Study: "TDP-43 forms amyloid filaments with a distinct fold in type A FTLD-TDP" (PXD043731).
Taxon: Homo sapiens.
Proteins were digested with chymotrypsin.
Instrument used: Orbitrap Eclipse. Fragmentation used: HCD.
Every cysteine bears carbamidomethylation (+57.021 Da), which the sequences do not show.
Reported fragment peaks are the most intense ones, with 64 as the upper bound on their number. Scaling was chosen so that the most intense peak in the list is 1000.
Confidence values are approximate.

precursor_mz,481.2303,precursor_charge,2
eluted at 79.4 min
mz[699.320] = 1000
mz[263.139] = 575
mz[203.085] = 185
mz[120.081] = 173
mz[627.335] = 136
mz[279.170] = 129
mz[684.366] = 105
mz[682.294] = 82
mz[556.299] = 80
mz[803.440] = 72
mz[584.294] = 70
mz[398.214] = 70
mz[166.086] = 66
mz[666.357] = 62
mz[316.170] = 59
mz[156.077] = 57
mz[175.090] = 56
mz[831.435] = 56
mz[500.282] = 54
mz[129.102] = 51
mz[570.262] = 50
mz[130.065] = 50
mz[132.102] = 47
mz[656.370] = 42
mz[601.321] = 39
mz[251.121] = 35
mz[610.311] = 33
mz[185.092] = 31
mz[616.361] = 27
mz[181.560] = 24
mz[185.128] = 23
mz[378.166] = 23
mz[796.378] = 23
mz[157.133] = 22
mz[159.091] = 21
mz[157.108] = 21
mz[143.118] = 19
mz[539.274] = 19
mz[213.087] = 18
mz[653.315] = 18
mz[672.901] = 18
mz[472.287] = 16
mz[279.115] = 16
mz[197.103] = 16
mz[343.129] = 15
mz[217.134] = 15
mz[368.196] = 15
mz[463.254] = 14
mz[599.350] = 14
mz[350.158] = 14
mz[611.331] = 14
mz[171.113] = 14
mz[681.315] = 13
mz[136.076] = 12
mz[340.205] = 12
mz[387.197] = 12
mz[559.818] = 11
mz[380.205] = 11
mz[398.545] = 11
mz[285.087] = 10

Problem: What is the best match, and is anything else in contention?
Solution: RGPSWDPF
Estimated confidence: very high

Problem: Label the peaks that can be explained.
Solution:
- imm F, 120.08
- imm W, 159.09
- y1+, 166.09
- internal-PS, 185.09
- b2-NH3+, 197.10
- internal-DP, 213.09
- y2+, 263.14
- y3+, 378.17
- b4-H2O+, 380.21
- b4+, 398.21
- a5+, 556.30
- b5+, 584.29
- b6-H2O+, 681.32
- b6-NH3+, 682.29
- b6+, 699.32
- b7+, 796.38